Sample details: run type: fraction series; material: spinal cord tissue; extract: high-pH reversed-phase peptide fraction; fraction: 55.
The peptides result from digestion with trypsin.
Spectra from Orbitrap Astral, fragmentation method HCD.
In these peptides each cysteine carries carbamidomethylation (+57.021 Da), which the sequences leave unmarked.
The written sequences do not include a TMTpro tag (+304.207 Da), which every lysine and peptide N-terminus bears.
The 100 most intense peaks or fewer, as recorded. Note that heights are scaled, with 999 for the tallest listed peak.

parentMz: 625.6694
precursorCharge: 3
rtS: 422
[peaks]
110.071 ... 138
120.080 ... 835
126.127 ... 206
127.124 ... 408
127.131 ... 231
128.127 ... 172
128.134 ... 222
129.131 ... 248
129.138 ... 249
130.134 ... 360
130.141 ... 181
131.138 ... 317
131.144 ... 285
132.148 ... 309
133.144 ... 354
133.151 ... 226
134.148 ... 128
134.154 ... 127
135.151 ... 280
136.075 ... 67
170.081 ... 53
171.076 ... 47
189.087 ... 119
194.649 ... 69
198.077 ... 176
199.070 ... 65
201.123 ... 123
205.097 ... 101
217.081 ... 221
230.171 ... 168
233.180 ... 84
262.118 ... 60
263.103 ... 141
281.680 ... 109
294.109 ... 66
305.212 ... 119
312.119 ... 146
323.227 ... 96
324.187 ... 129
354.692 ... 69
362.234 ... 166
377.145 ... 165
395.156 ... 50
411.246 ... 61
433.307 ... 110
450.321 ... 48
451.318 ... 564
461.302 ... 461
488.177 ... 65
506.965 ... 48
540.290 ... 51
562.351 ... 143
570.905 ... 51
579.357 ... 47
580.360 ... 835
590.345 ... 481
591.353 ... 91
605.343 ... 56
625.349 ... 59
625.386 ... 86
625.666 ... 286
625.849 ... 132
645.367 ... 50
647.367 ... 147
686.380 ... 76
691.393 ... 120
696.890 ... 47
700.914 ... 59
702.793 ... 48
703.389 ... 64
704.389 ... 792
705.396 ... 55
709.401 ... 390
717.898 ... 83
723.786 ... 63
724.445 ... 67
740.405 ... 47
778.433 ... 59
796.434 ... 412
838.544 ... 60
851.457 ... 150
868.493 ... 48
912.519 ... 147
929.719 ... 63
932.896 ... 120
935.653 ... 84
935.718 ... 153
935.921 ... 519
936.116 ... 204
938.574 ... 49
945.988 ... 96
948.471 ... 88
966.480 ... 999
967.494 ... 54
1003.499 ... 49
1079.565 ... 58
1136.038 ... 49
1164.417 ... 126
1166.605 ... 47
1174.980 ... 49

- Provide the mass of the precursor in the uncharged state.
  Take the m/z, subtract 1.00728, multiply what remains by 3, and you get 1873.986 Da.

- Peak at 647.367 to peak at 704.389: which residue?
  The spacing of 57.022 matches glycine (G), whose residue mass is 57.021.

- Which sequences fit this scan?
  #1 GVEGGFDLSEEK | 99%

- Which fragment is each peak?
  120.080: imm. F | 126.127: reporter ion | 127.124: reporter ion | 127.131: reporter ion | 128.127: reporter ion | 128.134: reporter ion | 129.131: reporter ion | 129.138: reporter ion | 130.134: reporter ion | 130.141: reporter ion | 131.138: reporter ion | 131.144: reporter ion | 132.148: reporter ion | 133.144: reporter ion | 133.151: reporter ion | 134.148: reporter ion | 134.154: reporter ion | 135.151: reporter ion | 189.087: int SE-CO | 199.070: int SE-H2O | 201.123: int LS | 205.097: int GF | 217.081: int SE | 262.118: int GGF | 263.103: int FD | 281.680: y2-H2O(2+) | 305.212: whole tag | 362.234: b1 | 377.145: int GGFD | 433.307: a2 | 451.318: y1 | 461.302: b2 | 562.351: a3 | 580.360: y2 | 590.345: b3 | 591.353: b3 M+1 | 625.666: parent(3+) | 647.367: b4 | 686.380: b5-H2O | 691.393: y3-H2O | 704.389: b5 | 705.396: b5 M+1 | 709.401: y3 | 796.434: y4 | 851.457: b6 | 948.471: b7-H2O | 966.480: b7 | 1079.565: b8 | 1166.605: b9

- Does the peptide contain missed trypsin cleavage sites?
  Count: 0.

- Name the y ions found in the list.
  y1, y2, y3 and y4.

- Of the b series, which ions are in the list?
  b1, b2, b3, b4, b5, b6, b7, b8 and b9.